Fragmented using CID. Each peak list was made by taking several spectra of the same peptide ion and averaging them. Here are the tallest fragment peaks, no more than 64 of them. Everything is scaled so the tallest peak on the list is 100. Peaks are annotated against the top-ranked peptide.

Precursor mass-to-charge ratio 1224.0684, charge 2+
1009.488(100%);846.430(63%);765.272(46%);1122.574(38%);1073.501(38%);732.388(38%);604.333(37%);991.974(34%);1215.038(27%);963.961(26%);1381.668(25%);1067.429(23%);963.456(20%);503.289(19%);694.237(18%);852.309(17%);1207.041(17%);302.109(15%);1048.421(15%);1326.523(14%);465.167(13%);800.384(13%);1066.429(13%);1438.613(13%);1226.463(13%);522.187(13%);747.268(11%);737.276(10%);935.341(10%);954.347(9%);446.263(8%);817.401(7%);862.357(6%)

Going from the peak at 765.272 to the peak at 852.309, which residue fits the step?
The spacing comes out at 87.037. That corresponds to serine (S), residue mass 87.032.

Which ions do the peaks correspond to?
* 1009.488 = y9+
* 846.430 = y8+
* 765.272 = b7+
* 1122.574 = y10+
* 1073.501 = y20++
* 732.388 = y7+
* 604.333 = y6+
* 991.974 = y19++
* 1215.038 = prec-H2O++
* 963.961 = y18++ M+1
* 1381.668 = y12+
* 963.456 = y18++
* 503.289 = y5+
* 694.237 = b6+
* 852.309 = b8+
* 302.109 = b2+
* 1048.421 = b10-H2O+
* 465.167 = b3+
* 1066.429 = b10+
* 1438.613 = b13+
* 1226.463 = b11+
* 522.187 = b4+
* 747.268 = b7-H2O+
* 737.276 = a7+
* 935.341 = b9-H2O+
* 446.263 = y4+

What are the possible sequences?
DWYGN(deam)GASTLC(cam)VIYNQTGGTLR (almost certain)